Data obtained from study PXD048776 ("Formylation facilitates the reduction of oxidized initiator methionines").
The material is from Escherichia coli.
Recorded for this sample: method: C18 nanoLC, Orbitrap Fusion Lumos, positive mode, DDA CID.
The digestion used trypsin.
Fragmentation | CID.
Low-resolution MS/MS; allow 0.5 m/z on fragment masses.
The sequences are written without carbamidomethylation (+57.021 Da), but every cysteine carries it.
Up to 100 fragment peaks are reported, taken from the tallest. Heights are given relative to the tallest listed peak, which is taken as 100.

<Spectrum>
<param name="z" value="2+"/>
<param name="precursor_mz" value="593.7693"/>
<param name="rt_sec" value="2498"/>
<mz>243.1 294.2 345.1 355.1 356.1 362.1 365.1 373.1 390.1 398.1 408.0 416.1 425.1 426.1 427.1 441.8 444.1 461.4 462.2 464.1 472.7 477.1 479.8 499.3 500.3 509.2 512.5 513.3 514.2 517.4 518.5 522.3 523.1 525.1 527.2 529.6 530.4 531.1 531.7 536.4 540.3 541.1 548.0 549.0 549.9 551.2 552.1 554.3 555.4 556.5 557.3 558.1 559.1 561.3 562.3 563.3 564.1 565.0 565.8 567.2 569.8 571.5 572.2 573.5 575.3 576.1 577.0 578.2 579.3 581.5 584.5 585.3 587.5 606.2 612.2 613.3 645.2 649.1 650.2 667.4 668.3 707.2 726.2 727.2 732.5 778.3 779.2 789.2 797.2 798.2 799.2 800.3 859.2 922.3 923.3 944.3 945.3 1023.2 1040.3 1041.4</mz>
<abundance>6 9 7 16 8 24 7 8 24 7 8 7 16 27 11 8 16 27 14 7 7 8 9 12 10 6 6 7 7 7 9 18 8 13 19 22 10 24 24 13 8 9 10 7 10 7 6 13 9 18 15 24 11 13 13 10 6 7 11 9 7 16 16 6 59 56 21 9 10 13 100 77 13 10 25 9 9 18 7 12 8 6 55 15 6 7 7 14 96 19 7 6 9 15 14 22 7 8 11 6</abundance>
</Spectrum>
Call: AGNFANSCAFK (confidence 0.99)
PTMs: only the fixed ones
Theoretical neutral mass: 1185.5237 Da
Matched intensity: 39%
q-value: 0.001
From protein: Malate synthase G (glcB, P37330)
Residues: 681-691
Taxon: Escherichia coli
Residues whose order the peaks leave open: A1-G2
Fragment matches: 294.2 y2 +FK, 365.1 y3 +A, 525.1 y4 +C, 612.2 y5 +S, 726.2 y6 +N, 797.2 y7 +A, 944.3 y8 +F, 472.7 y8++, 529.6 y9++ +N, 243.1 b3 +AGN, 390.1 b4 +F, 575.3 b6 +AN, 1040.3 b10, 373.1 b4-NH3, 444.1 b5-NH3, 645.2 b7-NH3, 1023.2 b10-NH3, 362.1 a4, 558.1 b6-NH3 or y10++, 584.5 prec-H2O++, 613.3 y5 iso1, 727.2 y6 iso1, 798.2 y7 iso1, 945.3 y8 iso1